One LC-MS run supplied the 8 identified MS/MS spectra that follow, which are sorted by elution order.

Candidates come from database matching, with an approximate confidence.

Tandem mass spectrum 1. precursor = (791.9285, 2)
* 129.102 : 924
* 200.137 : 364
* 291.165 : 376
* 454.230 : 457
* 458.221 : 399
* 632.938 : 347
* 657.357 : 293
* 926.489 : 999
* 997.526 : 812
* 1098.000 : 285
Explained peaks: 129.102 [y1-H2O]; 200.137 [b2]; 291.165 [y3]; 454.230 [y4]; 458.221 [b4]; 657.357 [b6]; 926.489 [y8]; 997.526 [y9]
Candidate: AKEEKAPVYIYGSK (fairly confident, 90%)
Mods: none
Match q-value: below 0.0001
Residues the ladder does not order: A1-K2, P7-I10, G12-K14

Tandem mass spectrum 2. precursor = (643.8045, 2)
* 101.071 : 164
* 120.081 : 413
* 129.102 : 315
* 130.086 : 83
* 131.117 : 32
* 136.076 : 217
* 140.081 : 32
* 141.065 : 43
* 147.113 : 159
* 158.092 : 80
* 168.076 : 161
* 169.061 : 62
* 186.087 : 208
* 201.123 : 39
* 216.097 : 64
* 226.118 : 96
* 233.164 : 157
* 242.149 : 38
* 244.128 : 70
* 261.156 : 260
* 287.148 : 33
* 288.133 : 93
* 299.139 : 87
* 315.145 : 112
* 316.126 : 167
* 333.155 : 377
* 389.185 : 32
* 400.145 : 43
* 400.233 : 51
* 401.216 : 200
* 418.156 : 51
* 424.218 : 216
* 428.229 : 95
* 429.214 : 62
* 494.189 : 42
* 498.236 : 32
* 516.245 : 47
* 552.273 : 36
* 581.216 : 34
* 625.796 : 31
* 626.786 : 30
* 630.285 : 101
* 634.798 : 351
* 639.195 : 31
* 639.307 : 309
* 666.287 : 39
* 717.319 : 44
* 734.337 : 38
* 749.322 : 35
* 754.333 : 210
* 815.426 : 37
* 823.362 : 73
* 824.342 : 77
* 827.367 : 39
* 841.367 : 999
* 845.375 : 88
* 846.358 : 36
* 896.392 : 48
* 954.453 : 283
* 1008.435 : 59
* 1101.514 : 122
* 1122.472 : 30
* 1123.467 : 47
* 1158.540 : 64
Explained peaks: 101.071 [a1]; 120.081 [F immonium]; 129.102 [y1-H2O]; 130.086 [y1-NH3]; 136.076 [Y immonium]; 147.113 [y1]; 158.092 [a2]; 168.076 [b2-H2O]; 169.061 [b2-NH3]; 186.087 [b2]; 201.123 [internal-IS]; 216.097 [internal-SQ]; 244.128 [y2-NH3]; 261.156 [y2]; 315.145 [b3-H2O]; 316.126 [b3-NH3]; 333.155 [b3]; 418.156 [internal-SDSQ]; 424.218 [y3]; 428.229 [b4-H2O]; 429.214 [b4-NH3]; 494.189 [internal-DSQY]; 516.245 [b5-NH3]; 552.273 [y4]; 630.285 [b6-H2O]; 634.798 [prec-H2O++]; 639.307 [y5]; 717.319 [b7-H2O]; 754.333 [y6]; 823.362 [y7-H2O]; 824.342 [y7-NH3]; 841.367 [y7]; 845.375 [b8-H2O]; 846.358 [b8-NH3]; 954.453 [y8]; 1008.435 [b9-H2O]; 1101.514 [y9]; 1123.467 [b10-NH3]; 1158.540 [y10]
Candidate: QGFISDSQYNK (confident, 99%)
Mods: none
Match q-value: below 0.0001
Residues the ladder does not order: none

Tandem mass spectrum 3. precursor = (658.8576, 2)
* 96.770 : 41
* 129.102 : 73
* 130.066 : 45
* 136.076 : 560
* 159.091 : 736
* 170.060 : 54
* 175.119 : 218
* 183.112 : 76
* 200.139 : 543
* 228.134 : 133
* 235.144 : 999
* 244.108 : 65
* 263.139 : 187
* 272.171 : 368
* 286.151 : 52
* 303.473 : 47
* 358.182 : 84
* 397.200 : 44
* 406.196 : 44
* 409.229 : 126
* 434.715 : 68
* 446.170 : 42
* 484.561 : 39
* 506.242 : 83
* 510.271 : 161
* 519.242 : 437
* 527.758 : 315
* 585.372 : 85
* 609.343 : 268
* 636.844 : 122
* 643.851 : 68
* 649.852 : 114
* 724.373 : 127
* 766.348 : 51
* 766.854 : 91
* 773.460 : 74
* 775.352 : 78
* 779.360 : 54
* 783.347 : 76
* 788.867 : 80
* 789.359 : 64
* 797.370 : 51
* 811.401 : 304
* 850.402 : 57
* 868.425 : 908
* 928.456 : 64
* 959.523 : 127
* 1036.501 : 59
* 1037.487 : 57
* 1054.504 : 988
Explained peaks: 159.091 [W immonium]; 175.119 [y1]; 358.182 [b4]; 406.196 [b8-H2O++]; 585.372 [y5]; 649.852 [prec-H2O++]; 773.460 [y7]; 928.456 [b9]; 959.523 [y8]
Candidate: SGGRWTSPVTIR (fairly confident, 90%)
Mods: none
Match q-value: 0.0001
Residues the ladder does not order: S1-R4, T6-S7, P8-V9, T10-I11
Probable second peptide in the scan: YVWGSDVTHPR/2 at m/z 658.82, with 263.139 [b2]; 272.171 [y2]; 409.229 [y3]; 506.242 [b4]; 609.343 [y5]; 724.373 [y6]; 811.401 [y7]; 868.425 [y8]; 1054.504 [y9]

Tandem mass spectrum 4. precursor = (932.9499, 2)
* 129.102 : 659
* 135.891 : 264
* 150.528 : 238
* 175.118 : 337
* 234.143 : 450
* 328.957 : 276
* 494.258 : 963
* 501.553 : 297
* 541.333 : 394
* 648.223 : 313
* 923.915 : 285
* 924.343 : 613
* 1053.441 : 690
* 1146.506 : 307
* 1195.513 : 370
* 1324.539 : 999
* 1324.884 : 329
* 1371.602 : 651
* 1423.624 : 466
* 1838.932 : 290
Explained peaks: 129.102 [y1-H2O]; 234.143 [y2]; 494.258 [y4]; 541.333 [b5]; 1053.441 [y8]; 1195.513 [y10]; 1423.624 [y12]
Candidate: AKELVEAAHDFC[Carbamidomethyl]PYSK (fairly confident, 85%); alternatively anything else (doubtful, 15%)
Mods: carbamidomethylation on C12
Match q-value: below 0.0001
Residues the ladder does not order: A1-L4, H9-C12, P13-Y14, S15-K16

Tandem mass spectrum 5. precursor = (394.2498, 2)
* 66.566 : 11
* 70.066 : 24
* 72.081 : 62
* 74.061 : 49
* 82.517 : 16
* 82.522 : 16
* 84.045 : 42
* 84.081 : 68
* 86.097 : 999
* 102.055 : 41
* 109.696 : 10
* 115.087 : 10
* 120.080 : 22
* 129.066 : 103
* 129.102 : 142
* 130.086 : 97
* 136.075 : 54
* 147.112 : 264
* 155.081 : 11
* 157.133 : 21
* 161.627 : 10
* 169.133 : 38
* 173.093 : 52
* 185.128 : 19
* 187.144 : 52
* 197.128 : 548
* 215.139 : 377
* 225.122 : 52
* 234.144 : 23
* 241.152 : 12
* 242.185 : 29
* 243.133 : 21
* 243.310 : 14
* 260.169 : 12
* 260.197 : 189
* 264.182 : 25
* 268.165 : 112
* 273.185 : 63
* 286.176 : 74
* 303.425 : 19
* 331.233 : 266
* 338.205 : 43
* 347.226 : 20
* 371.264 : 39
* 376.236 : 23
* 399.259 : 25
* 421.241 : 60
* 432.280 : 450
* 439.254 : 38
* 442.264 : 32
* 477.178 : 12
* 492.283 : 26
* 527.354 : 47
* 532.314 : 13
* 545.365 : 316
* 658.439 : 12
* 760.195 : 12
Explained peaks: 74.061 [T immonium]; 84.045 [E-H2O immonium]; 84.081 [K-NH3 immonium]; 86.097 [L/I immonium]; 102.055 [a1]; 129.102 [y1-H2O]; 130.086 [y1-NH3]; 147.112 [y1]; 155.081 [internal-TA-H2O]; 157.133 [internal-AL-CO]; 173.093 [internal-TA]; 185.128 [internal-AL]; 215.139 [a2]; 225.122 [b2-H2O]; 242.185 [y2-H2O]; 243.133 [b2]; 260.197 [y2]; 264.182 [y5-H2O++]; 268.165 [internal-LTA-H2O]; 273.185 [y5++]; 286.176 [internal-LTA]; 331.233 [y3]; 338.205 [b3-H2O]; 399.259 [internal-ILTA]; 432.280 [y4]; 439.254 [b4-H2O]; 527.354 [y5-H2O]; 545.365 [y5]
Candidate: EILTALK (confident, 99%)
Mods: none
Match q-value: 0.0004
Residues the ladder does not order: E1-I2

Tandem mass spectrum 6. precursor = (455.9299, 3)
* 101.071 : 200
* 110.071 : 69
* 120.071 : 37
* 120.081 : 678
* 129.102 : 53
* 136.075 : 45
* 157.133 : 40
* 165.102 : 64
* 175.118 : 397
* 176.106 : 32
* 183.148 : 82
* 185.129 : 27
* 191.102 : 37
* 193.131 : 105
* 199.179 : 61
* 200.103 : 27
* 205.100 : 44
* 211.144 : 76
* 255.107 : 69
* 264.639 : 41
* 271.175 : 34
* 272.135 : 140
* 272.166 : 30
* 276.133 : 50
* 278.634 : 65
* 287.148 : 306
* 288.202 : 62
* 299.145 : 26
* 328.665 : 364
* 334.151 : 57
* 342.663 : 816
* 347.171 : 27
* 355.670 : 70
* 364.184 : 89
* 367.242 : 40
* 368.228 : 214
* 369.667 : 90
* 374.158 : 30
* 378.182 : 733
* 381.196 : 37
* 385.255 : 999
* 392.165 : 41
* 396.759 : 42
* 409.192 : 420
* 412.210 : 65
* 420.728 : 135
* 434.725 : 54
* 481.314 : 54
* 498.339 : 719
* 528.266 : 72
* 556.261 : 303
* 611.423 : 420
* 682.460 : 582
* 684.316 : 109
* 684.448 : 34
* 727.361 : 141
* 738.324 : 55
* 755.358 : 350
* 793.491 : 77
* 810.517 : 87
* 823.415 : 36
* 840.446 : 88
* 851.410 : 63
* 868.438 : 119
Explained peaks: 101.071 [Q immonium]; 110.071 [H immonium]; 120.081 [F immonium]; 157.133 [internal-AI-CO]; 175.118 [y1]; 183.148 [internal-LP-CO]; 185.129 [internal-AI]; 193.131 [y3++]; 200.103 [internal-QA]; 205.100 [b3++]; 211.144 [internal-LP]; 255.107 [b2-NH3]; 271.175 [y2-NH3]; 272.135 [b2]; 276.133 [internal-FQ]; 278.634 [b4++]; 288.202 [y2]; 334.151 [b5-NH3++]; 342.663 [b5++]; 347.171 [internal-FQA]; 367.242 [y3-H2O]; 368.228 [y3-NH3]; 369.667 [b6-NH3++]; 378.182 [b6++]; 381.196 [a3]; 385.255 [y3]; 392.165 [b3-NH3]; 409.192 [b3]; 434.725 [b7++]; 481.314 [y4-NH3]; 498.339 [y4]; 528.266 [a4]; 556.261 [b4]; 611.423 [y5]; 682.460 [y6]; 684.316 [b5]; 727.361 [a6]; 738.324 [b6-NH3]; 755.358 [b6]; 793.491 [y7-NH3]; 810.517 [y7]; 840.446 [a7]; 851.410 [b7-NH3]; 868.438 [b7]
Candidate: DRHFQAILPLR (confident, 99%)
Mods: none
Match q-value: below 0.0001
Residues the ladder does not order: D1-R2

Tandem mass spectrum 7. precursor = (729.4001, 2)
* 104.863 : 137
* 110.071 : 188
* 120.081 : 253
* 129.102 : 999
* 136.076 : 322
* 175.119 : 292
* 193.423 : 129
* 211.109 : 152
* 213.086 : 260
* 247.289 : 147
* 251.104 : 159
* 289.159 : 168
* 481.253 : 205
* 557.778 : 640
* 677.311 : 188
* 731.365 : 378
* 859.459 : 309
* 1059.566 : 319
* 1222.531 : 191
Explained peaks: 175.119 [y1]; 289.159 [y2]; 731.365 [y6]; 859.459 [y7]; 1059.566 [y9]
Candidate: LGVETVKAELENR (fairly confident, 90%)
Mods: none
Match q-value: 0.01
Residues the ladder does not order: L1-E4, T5-V6, A8-E11

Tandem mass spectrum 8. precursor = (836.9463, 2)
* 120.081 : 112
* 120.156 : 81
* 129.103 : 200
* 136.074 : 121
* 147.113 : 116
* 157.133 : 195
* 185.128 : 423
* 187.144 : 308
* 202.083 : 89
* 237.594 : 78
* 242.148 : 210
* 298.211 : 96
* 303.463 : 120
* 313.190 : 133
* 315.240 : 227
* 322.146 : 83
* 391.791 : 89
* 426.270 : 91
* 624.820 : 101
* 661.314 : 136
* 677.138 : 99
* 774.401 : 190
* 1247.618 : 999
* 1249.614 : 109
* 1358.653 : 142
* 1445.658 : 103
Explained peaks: 129.103 [y1-H2O]; 136.074 [Y immonium]; 147.113 [y1]; 157.133 [a2]; 185.128 [b2]; 242.148 [internal-LQ]; 298.211 [b3]; 426.270 [b4]; 661.314 [y6]; 774.401 [y7]; 1247.618 [y11]; 1358.653 [y12-NH3]
Candidate: IALQPNYVLSQSPDK (fairly confident, 90%)
Mods: none
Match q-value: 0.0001
Residues the ladder does not order: I1-A2, P5-V8, S10-D14

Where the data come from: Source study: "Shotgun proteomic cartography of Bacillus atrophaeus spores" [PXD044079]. Biological source: Bacillus atrophaeus ATCC 9372. Sample conditions: strain: ATCC 9372; material: spores; extract: SDS-PAGE single band, trypsin digest. Proteolysis was carried out with trypsin. MS instrument: Q Exactive HF.